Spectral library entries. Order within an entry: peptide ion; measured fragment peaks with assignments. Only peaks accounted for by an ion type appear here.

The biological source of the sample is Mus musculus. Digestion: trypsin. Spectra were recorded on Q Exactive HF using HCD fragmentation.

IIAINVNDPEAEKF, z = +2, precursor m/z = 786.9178
120.081 29 imm. F
157.134 24 internal-IA-CO
185.092 5 internal-DP-CO
185.129 14 internal-IA
186.123 9 internal-NV-CO
199.109 4 internal-PE-CO
199.181 100 a2
213.087 11 internal-DP
214.119 7 internal-NV
227.103 9 internal-PE
227.175 86 b2
228.134 9 internal-IN
240.134 12 internal-EK-H2O
258.144 5 internal-EK
294.181 16 y2
298.141 11 internal-PEA
298.212 65 b3
299.171 15 internal-AIN
329.182 5 internal-AEK
398.241 9 internal-AINV
412.256 4 internal-IAIN
427.182 16 internal-PEAE
443.186 5 internal-NVND
555.280 13 internal-PEAEK
720.357 51 y6
835.385 5 y7
949.428 12 y8
1048.492 4 y9
1162.537 14 y10
1346.668 10 y12
Reliability: 99%

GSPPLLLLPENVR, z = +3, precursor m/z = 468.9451
145.061 7 b2
175.119 30 y1
307.666 48 y5²⁺
308.197 19 internal-PPL
324.228 12 internal-PLL
341.146 10 internal-PEN
371.204 6 y3-NH3
388.230 20 y3
421.280 29 internal-PPLL
517.273 23 y4
534.365 24 internal-PPLLL
547.321 5 b6-H2O
565.337 12 b6
597.301 7 y5-NH3
614.326 100 y5
660.409 8 b7-H2O
678.419 11 b7
727.415 8 y6
840.493 6 y7
Reliability: 99%